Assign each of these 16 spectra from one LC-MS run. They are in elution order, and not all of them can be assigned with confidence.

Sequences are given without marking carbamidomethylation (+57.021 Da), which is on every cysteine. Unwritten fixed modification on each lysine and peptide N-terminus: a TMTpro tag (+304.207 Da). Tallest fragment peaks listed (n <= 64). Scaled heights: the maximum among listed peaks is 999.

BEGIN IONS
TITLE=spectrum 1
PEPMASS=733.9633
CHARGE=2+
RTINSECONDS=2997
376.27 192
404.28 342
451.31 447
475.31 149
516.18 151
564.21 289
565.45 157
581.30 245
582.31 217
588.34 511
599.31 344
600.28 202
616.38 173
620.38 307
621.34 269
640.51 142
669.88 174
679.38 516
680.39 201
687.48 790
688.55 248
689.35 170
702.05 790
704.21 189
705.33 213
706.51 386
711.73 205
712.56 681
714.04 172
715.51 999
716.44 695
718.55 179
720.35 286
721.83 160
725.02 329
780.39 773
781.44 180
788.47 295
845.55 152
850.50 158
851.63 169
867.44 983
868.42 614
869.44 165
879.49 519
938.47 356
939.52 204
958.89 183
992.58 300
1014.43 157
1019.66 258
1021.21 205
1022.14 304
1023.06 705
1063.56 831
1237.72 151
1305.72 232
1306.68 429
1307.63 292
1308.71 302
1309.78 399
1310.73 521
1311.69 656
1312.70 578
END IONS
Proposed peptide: VALVTGGNK [almost certain, 99%]
PTMs: only the fixed ones | Residues whose order the peaks leave open: G7-N8
Peak annotations: 376.27 a1 | 404.28 b1 | 451.31 y1 | 475.31 b2 | 588.34 b3 | 679.38 y4 | 680.39 y4 13C | 687.48 b4 | 688.55 b4 13C | 725.02 p-H2O^2+ | 780.39 y5 | 781.44 y5 13C | 788.47 b5 | 845.55 b6 | 879.49 y6 | 992.58 y7 | 1063.56 y8

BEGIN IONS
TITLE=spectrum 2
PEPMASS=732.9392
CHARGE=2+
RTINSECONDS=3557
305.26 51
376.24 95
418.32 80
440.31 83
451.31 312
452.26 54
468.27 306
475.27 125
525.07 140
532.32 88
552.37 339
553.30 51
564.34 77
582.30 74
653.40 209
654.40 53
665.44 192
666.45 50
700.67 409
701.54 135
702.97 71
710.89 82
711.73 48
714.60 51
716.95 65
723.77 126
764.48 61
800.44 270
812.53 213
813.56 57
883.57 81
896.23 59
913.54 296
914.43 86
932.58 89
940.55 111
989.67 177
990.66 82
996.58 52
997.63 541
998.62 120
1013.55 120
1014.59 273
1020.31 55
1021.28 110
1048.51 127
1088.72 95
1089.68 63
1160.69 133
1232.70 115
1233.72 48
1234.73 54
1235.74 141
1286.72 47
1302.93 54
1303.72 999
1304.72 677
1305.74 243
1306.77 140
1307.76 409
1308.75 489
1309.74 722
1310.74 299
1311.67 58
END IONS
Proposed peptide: YGGAFLTK [almost certain, 99%]
PTMs: only the fixed ones | Residues whose order the peaks leave open: none
Peak annotations: 440.31 a1 | 451.31 y1 | 452.26 y1 13C | 468.27 b1 | 552.37 y2 | 553.30 y2 13C | 564.34 b3-H2O | 582.30 b3 | 653.40 b4 | 654.40 b4 13C | 665.44 y3 | 666.45 y3 13C | 723.77 p-H2O^2+ | 800.44 b5 | 812.53 y4 | 813.56 y4 13C | 883.57 y5 | 913.54 b6 | 914.43 b6 13C | 940.55 y6 | 996.58 b7-H2O | 997.63 y7 | 998.62 y7 13C | 1014.59 b7

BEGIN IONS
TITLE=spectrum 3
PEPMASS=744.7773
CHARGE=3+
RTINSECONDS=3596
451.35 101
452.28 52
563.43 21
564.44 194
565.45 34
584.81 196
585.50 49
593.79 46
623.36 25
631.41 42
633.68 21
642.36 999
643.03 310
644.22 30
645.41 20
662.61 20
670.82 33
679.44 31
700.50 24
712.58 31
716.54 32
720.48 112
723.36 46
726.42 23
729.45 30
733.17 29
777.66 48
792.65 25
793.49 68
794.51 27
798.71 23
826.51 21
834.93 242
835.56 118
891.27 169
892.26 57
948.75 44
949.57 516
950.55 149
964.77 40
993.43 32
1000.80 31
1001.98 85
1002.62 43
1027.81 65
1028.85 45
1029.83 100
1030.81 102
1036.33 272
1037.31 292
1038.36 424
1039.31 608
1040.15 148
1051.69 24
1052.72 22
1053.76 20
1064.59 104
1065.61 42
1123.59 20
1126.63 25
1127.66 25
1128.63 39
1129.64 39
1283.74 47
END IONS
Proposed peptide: FGNLKN[Deamidated]GVNDIK [almost certain, 99%]
PTMs: deamidation on N6 | Residues whose order the peaks leave open: G2-N3, L4-K5, G7-V8
Peak annotations: 451.35 y1 | 564.44 y2 | 565.45 y2 13C | 584.81 b5^2+ | 623.36 b3 | 642.36 b6^2+ | 679.44 y3 | 720.48 b8^2+ | 793.49 y4 | 794.51 y4 13C | 834.93 b10^2+ | 891.27 y11^2+ | 949.57 y6 | 950.55 y6 13C | 1064.59 y7 | 1065.61 y7 13C | 1283.74 b6

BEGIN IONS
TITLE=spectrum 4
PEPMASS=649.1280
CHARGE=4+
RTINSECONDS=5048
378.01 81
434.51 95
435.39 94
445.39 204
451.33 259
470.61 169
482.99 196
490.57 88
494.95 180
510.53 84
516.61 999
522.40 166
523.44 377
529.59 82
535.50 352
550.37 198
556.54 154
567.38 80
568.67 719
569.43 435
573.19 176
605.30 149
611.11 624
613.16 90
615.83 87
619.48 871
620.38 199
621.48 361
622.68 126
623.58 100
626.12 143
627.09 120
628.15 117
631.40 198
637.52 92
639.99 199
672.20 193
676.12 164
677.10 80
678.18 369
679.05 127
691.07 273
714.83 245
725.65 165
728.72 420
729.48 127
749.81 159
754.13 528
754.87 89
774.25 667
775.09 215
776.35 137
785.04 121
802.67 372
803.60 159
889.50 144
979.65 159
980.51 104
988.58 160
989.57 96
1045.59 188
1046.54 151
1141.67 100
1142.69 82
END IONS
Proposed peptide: DWLGIVGPVLTPPQEHPK with an M+2 precursor [almost certain, 99%]
PTMs: only the fixed ones | Residues whose order the peaks leave open: D1-G4, P12-P17
Peak annotations: 451.33 y1 | 516.61 y11^3+ | 535.50 y12^3+ | 568.67 y13^3+ | 619.48 y8^2+ | 621.48 b9^2+ | 676.12 y9^2+ | 678.18 b10^2+ | 725.65 y10^2+ | 728.72 b11^2+ | 774.25 y11^2+ | 776.35 b4 | 802.67 y12^2+ | 889.50 b5 or b14^2+ | 988.58 b6 | 989.57 b6 13C | 1045.59 b7 | 1046.54 b7 13C

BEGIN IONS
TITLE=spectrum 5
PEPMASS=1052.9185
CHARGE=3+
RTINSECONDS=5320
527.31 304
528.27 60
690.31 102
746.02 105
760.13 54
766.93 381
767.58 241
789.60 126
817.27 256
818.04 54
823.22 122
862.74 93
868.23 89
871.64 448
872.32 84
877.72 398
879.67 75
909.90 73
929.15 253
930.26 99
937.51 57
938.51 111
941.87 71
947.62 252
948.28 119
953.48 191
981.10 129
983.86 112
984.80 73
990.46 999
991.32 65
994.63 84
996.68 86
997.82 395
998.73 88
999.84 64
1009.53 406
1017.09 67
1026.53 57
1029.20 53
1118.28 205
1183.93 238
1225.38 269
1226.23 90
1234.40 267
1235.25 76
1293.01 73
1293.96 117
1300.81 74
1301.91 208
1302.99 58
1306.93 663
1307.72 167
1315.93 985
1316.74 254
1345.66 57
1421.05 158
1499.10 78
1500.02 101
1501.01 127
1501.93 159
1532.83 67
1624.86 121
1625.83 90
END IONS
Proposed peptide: YLEVQYKPQVHIQMTYPLQGL [almost certain, 99%]
PTMs: only the fixed ones | Residues whose order the peaks leave open: L2-Q5, P8-Q9, I12-Q13
Peak annotations: 527.31 y5 | 528.27 y5 13C | 690.31 y6 | 746.02 b13^3+ | 766.93 b7^2+ | 789.60 b14^3+ | 823.22 b15^3+ | 877.72 b16^3+ | 879.67 b9^2+ | 909.90 b17^3+ | 929.15 b10^2+ | 937.51 b5 | 947.62 b18^3+ | 990.46 b19^3+ | 997.82 b11^2+ | 1009.53 b20^3+ | 1029.20 y15^2+ | 1118.28 b13^2+ | 1183.93 b14^2+ | 1225.38 b15-H2O^2+ | 1234.40 b15^2+ | 1300.81 y11 | 1306.93 b16-H2O^2+ | 1315.93 b16^2+ | 1345.66 y20^2+ | 1421.05 b18^2+ | 1532.83 b7 | 1624.86 y14 | 1625.83 y14 13C

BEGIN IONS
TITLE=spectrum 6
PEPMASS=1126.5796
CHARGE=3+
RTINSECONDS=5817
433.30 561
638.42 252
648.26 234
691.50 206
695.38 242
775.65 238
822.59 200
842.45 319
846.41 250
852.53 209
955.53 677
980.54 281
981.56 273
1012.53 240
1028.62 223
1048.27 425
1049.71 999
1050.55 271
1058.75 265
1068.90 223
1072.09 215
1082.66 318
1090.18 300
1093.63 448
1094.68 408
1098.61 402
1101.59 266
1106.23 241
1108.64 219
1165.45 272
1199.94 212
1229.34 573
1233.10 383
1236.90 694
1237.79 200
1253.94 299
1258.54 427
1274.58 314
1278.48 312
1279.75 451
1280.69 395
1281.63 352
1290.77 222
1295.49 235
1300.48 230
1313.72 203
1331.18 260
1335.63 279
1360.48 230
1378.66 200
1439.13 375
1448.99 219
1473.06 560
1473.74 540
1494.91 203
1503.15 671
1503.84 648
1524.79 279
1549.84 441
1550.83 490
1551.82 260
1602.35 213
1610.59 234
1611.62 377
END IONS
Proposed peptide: QPSTQSDTYSMLALGNVWLQTLHQPTR with an M+1 precursor [about even, 60%] or QPSTQSDTYSMLALGN[Deamidated]VWLQTLHQPTR [less likely, 25%]
Peak annotations under the best match: 433.30 b1 | 638.42 y5 | 775.65 y13^2+ | 822.59 b12^2+ | 846.41 b5 | 852.53 y7 | 980.54 y8 | 1049.71 b17^2+ | 1093.63 y9 | 1165.45 y20^2+ | 1279.75 y10 | 1280.69 y10 13C | 1313.72 b21^2+ | 1378.66 y11 | 1439.13 b23^2+ | 1473.06 y26^2+ | 1503.15 b24^2+ | 1549.84 y13

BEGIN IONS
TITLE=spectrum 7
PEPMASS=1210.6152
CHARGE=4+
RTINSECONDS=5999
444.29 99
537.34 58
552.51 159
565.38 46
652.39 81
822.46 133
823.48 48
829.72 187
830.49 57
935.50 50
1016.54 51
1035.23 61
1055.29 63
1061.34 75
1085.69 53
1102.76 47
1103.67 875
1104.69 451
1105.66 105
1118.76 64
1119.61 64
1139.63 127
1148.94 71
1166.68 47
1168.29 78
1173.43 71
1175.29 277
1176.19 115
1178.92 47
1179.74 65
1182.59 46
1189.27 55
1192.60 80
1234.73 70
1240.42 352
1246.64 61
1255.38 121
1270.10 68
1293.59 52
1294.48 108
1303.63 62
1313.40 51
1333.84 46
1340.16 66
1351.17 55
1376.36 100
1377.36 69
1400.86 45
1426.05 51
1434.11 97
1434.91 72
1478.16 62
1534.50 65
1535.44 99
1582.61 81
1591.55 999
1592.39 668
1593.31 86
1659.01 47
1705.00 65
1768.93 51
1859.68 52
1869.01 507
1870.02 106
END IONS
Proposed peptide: NFVENFCAITGQSLNHVLCNQDSDLPEGATVPALGLSNK with an M+1 precursor [less likely, 25%] or NFVENFCAITGQSLNHVLCN[Deamidated]QDSDLPEGATVPALGLSNK [less likely, 15%] or NFVENFCAITGQSLN[Deamidated]HVLCNQDSDLPEGATVPALGLSNK [less likely, 15%] or NFVEN[Deamidated]FCAITGQSLNHVLCNQDSDLPEGATVPALGLSNK [less likely, 10%]
Peak annotations under the best match: 552.51 y8^2+ | 565.38 y2 | 652.39 y3 | 822.46 y5 | 823.48 y5 13C | 829.72 y14^2+ | 935.50 y6 | 1085.69 y8-H2O | 1103.67 y8 | 1104.69 y8 13C | 1118.76 b17^2+ | 1175.29 b18^2+ | 1255.38 b19^2+ | 1376.36 b21^2+ | 1434.11 b22^2+ | 1582.61 b25-H2O^2+ or b25-NH3^2+ | 1591.55 b25^2+

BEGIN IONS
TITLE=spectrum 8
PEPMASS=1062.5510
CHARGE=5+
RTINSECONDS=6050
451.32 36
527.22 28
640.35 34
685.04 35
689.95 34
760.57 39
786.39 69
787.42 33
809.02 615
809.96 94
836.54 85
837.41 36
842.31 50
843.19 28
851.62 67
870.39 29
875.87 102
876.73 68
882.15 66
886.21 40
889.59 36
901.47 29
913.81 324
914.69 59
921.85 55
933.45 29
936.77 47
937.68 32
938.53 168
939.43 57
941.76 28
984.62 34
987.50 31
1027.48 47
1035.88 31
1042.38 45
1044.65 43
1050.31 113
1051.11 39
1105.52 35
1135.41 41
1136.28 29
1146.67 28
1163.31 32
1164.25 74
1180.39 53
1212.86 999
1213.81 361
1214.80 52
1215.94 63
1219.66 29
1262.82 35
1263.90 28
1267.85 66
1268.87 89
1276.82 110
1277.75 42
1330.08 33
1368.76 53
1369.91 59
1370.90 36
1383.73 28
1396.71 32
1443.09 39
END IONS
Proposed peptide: LGDNAYPFTLQM[Oxidation]VTNLPCSVTLQPGPEDAGKPCGIDFEVK with an M+1 precursor [highly likely, 85%]
PTMs: oxidation on M12 | Residues whose order the peaks leave open: L1-Y6, P7-L10, Q11-M12, V13-L16, P17-V20, T21-L22, P24-K31, P32-V39
Peak annotations: 451.32 y1 | 836.54 b12^2+ | 938.53 b6 | 939.43 b6 13C | 1050.31 b16^2+ | 1212.86 y17^2+ | 1276.82 y18^2+ | 1368.76 y9 | 1383.73 y20^2+ | 1396.71 b10

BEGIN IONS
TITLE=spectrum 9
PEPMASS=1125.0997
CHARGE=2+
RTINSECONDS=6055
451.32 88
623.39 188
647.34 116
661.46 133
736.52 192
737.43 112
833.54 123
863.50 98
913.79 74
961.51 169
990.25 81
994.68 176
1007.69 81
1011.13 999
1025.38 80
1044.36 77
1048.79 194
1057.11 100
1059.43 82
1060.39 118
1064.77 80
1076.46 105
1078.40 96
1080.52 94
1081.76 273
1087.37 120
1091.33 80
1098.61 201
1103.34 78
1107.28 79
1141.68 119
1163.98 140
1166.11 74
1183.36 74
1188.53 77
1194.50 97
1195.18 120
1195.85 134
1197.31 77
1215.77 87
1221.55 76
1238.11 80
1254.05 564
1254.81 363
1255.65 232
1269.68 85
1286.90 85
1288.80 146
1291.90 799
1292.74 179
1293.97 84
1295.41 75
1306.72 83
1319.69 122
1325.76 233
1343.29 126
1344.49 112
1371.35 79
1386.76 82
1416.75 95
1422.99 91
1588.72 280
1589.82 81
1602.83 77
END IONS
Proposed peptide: AEAAWQFFMSDKPL [almost certain, 99%]
PTMs: only the fixed ones | Residues whose order the peaks leave open: A1-A4, S10-D11, P13-L14
Peak annotations: 647.34 b4 | 661.46 y3 | 833.54 b5 | 863.50 y5 | 961.51 b6 | 994.68 y6 | 1011.13 b12^2+ | 1141.68 y7 | 1288.80 y8 | 1386.76 b9 | 1416.75 y9 | 1588.72 b11 | 1589.82 b11 13C | 1602.83 y10

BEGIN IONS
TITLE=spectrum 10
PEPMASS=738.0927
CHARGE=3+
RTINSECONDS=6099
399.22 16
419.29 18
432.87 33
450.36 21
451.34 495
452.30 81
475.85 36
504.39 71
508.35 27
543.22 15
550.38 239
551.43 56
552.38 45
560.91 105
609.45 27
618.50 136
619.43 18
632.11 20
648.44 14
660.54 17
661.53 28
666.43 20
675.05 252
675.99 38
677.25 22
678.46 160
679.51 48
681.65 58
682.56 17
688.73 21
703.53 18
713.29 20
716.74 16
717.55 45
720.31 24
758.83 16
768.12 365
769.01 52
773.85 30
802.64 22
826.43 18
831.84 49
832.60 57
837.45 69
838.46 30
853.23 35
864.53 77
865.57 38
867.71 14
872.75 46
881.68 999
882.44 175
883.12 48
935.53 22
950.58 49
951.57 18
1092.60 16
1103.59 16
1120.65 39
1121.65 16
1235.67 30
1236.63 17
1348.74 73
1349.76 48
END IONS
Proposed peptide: DNFGVLGLDLWQVK [almost certain, 99%]
PTMs: only the fixed ones | Residues whose order the peaks leave open: D1-V5
Peak annotations: 432.87 y4^2+ | 451.34 y1 | 452.30 y1 13C | 504.39 b7^2+ | 550.38 y2 | 551.43 y2 13C | 560.91 b8^2+ | 609.45 b9-H2O^2+ | 618.50 b9^2+ | 675.05 b10^2+ | 678.46 y3 | 720.31 b4-H2O | 768.12 b11^2+ | 837.45 b5 | 838.46 b5 13C | 864.53 y4 | 865.57 y4 13C | 881.68 b13^2+ | 950.58 b6 | 951.57 b6 13C | 1120.65 b8 | 1121.65 b8 13C | 1235.67 b9 | 1236.63 b9 13C | 1348.74 b10 | 1349.76 b10 13C

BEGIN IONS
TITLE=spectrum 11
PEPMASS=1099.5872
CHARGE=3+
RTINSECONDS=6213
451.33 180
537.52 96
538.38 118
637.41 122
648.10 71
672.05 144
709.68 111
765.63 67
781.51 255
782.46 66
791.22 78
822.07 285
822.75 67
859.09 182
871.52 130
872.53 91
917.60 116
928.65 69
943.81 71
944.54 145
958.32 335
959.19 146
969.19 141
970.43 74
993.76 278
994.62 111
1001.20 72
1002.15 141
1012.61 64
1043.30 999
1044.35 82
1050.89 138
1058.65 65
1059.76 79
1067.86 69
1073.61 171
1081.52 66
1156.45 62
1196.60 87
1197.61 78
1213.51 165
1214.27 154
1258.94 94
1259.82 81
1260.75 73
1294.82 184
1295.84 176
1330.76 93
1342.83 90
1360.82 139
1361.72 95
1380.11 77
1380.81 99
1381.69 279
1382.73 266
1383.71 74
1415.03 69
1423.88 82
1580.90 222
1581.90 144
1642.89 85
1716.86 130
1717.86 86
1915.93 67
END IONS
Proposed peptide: SGSLEFSIAGQPN[Deamidated]DFFPVQVSFVSK [more likely than not, 70%] or SGSLEFSIAGQ[Deamidated]PNDFFPVQVSFVSK [less likely, 10%] or SGSLEFSIAGQPNDFFPVQVSFVSK with an M+1 precursor [less likely, 10%]
Peak annotations under the best match: 451.33 y1 | 538.38 y2 | 637.41 y3 | 648.10 y9^2+ | 871.52 y5 | 872.53 y5 13C | 928.65 b15^2+ | 958.32 y14^2+ | 1002.15 b16^2+ | 1012.61 b7 | 1050.89 b17^2+ or y16^2+ | 1081.52 y7-NH3 | 1196.60 b9 | 1213.51 b20^2+ | 1294.82 y9 | 1295.84 y9 13C | 1330.76 b22^2+ | 1380.11 b23^2+ | 1381.69 b11 | 1382.73 b11 13C | 1423.88 b24^2+ or y10-H2O | 1915.93 y14

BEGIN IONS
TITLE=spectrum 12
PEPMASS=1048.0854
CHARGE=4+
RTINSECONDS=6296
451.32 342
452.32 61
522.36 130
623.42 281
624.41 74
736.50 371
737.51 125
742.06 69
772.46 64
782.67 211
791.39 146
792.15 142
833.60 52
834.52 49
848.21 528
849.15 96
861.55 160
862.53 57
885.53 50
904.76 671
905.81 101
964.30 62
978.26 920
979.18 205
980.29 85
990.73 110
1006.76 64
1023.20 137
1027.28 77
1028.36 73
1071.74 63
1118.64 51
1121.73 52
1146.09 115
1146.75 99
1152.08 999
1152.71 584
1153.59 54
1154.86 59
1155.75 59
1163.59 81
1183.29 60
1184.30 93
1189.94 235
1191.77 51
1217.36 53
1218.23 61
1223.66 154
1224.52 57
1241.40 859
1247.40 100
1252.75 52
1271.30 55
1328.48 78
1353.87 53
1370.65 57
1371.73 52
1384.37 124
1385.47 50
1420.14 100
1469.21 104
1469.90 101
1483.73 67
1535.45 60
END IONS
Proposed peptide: GITSVVPSHQATVLLFEPSN[Deamidated]GTLLAVMDGNVITAK [more likely than not, 70%] or GITSVVPSHQATVLLFEPSNGTLLAVMDGNVITAK with an M+1 precursor [less likely, 15%]
Peak annotations under the best match: 451.32 y1 | 452.32 y1 13C | 522.36 y2 | 623.42 y3 | 624.41 y3 13C | 736.50 y4 | 737.51 y4 13C | 742.06 b12^2+ | 791.39 b13^2+ | 848.21 b14^2+ | 861.55 b6 | 862.53 b6 13C | 904.76 b15^2+ | 978.26 b16^2+ | 1006.76 y7 | 1121.73 y8 | 1191.77 y20^2+ | 1252.75 y9 | 1271.30 b22^2+ | 1384.37 b24^2+ | 1420.14 b25^2+ | 1469.21 b26^2+

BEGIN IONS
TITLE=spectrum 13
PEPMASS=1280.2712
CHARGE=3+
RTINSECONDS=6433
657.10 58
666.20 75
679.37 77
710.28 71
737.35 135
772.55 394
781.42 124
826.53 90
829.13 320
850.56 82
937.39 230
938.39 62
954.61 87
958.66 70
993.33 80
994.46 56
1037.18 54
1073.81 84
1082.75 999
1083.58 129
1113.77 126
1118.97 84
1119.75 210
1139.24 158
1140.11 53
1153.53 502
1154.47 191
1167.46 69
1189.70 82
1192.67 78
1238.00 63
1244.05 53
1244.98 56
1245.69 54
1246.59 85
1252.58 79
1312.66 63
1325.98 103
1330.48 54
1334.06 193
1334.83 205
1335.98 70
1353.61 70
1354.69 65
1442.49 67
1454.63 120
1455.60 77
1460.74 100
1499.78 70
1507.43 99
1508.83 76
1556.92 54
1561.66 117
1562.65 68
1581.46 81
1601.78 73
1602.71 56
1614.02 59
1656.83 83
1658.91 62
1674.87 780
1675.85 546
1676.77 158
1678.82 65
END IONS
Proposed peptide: NLFFQCMSQTLPTSNYFTTVSESLADDSSSR with an M+1 precursor [almost certain, 99%]
PTMs: only the fixed ones | Residues whose order the peaks leave open: N1-F3, C6-M7, S8-Q9, P12-Y16, S21-E22, D26-R31
Peak annotations: 666.20 y6 | 679.37 b3 | 737.35 y7 | 781.42 b10^2+ | 826.53 b4 | 850.56 y8 | 937.39 y9 | 938.39 y9 13C | 954.61 b5 | 1082.75 y20^2+ | 1118.97 b16^2+ | 1139.24 y21^2+ | 1153.53 y11 | 1154.47 y11 13C | 1189.70 y22^2+ | 1192.67 b17^2+ | 1245.69 b7 | 1252.58 y12 | 1353.61 y13 | 1354.69 y13 13C | 1454.63 y14 | 1455.60 y14 13C | 1460.74 b9 | 1561.66 b10 | 1562.65 b10 13C | 1601.78 y15 | 1602.71 y15 13C | 1656.83 b11-H2O | 1674.87 b11 | 1675.85 b11 13C

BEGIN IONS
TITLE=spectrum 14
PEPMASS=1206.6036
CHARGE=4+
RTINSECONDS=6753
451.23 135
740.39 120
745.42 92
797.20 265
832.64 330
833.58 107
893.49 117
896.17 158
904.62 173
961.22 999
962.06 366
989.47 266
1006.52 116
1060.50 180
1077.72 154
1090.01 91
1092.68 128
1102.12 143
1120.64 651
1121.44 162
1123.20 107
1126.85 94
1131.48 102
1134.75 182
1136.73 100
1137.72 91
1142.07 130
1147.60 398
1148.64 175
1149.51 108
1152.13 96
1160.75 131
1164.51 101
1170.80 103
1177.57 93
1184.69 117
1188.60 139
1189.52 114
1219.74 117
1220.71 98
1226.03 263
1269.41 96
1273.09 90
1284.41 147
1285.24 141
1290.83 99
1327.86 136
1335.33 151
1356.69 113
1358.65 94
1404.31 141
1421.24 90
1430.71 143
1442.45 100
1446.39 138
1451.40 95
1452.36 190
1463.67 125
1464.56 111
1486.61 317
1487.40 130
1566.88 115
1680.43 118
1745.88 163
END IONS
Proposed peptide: VIPTPSADHWALASGLPSYVAESGFICNIMNASADEM[Oxidation]FK with an M+2 precursor [highly likely, 95%]
PTMs: oxidation on M37 | Residues whose order the peaks leave open: V1-A11, S14-G15, P17-Y19, V20-E22, F25-I26, C27-I29, N31-A32, D35-E36, M37-F38
Peak annotations: 451.23 y1 | 740.39 b11^2+ | 745.42 y3 | 797.20 b12^2+ | 832.64 b13^2+ | 904.62 b15^2+ | 961.22 b16^2+ | 989.47 y5 | 1060.50 y6 | 1134.75 b19^2+ | 1147.60 y7 | 1148.64 y7 13C | 1284.41 b22^2+ | 1327.86 b23^2+ | 1356.69 b24^2+ | 1451.40 y23^2+ | 1463.67 y10 | 1464.56 y10 13C | 1486.61 b26^2+ | 1745.88 b30^2+

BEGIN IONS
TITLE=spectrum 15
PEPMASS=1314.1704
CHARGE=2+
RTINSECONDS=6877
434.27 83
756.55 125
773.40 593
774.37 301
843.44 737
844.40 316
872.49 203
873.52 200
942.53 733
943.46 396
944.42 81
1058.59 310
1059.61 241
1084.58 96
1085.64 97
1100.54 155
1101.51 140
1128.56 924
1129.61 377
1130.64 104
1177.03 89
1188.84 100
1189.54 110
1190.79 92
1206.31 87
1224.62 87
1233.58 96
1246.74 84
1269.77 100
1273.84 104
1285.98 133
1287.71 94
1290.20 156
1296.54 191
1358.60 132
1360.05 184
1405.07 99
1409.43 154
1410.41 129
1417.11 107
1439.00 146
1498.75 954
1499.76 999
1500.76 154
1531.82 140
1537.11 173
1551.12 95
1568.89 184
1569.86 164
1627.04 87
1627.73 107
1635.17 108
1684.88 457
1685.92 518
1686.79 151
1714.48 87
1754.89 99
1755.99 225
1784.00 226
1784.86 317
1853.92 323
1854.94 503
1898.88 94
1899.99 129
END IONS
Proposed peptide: EFFDVWPVLMGEVPPYSGPR with an M+1 precursor [highly likely, 90%]
PTMs: only the fixed ones | Residues whose order the peaks leave open: P7-L9, G11-E12, P14-R20
Peak annotations: 434.27 b1 | 773.40 y7 | 774.37 y7 13C | 843.44 b4 | 844.40 b4 13C | 872.49 y8 | 942.53 b5 | 943.46 b5 13C | 1058.59 y10 | 1059.61 y10 13C | 1100.54 a6 | 1128.56 b6 | 1129.61 b6 13C | 1189.54 y11 | 1498.75 y14 | 1499.76 y14 13C | 1568.89 b10 | 1569.86 b10 13C | 1684.88 y15 | 1685.92 y15 13C | 1754.89 b12 | 1784.00 y16 | 1853.92 b13 | 1898.88 y17 | 1899.99 y17 13C

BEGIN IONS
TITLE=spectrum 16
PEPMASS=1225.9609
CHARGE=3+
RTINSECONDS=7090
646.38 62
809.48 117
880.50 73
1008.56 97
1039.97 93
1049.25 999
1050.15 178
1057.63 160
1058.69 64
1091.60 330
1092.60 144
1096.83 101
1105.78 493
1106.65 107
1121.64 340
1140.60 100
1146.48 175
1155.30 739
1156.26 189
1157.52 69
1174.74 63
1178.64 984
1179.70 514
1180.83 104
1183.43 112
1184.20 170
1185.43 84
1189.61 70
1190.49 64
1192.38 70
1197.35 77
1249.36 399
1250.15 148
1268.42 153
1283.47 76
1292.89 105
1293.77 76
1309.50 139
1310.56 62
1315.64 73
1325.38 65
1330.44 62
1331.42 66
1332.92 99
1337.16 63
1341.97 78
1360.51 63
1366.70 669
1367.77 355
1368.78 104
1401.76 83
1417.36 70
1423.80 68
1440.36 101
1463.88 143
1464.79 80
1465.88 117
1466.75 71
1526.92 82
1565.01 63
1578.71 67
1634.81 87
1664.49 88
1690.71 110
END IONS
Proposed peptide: DLLYAQGLGDITDMTNALVGMSPSSSLSALSSR with an M+1 precursor [highly likely, 90%]
PTMs: only the fixed ones | Residues whose order the peaks leave open: D1-L3, G7-I11, D13-A17, G20-M21, P23-R33
Peak annotations: 646.38 b3 | 809.48 b4 | 880.50 b5 | 1008.56 b6 | 1039.97 b17-H2O^2+ | 1049.25 b17^2+ | 1091.60 y11 | 1092.60 y11 13C | 1096.83 b18-H2O^2+ | 1105.78 b18^2+ | 1155.30 b19^2+ | 1174.74 b20-H2O^2+ | 1178.64 y12 | 1179.70 y12 13C | 1249.36 b21^2+ or y25^2+ | 1292.89 b22^2+ | 1366.70 y14 | 1367.77 y14 13C | 1463.88 b11 | 1464.79 b11 13C | 1465.88 y15 | 1466.75 y15 13C | 1565.01 b12 | 1578.71 y16

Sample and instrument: The sample originates from Homo sapiens. The study tested whether extending the post-mortem interval from 12 to 18 hours changes transcript and protein abundance in human donor retinas. Paired eyes from 7 donors were used: the right eye retina was preserved at 12 hours and the left eye at 18 hours. Proteins were measured by TMTpro 16-plex quantitative proteomics, with all samples in one multiplex split into high-pH fractions. Sample details: material: retina (macular punch inferior to fovea); mixed in multiplex: post-mortem interval 12 h and 18 h, 7 donors; fraction: high pH fraction 33% acetonitrile. The enzyme used for digestion was trypsin. Instrument used: Orbitrap Eclipse. Fragmentation used: CID. Low-resolution MS/MS; allow 0.5 m/z on fragment masses.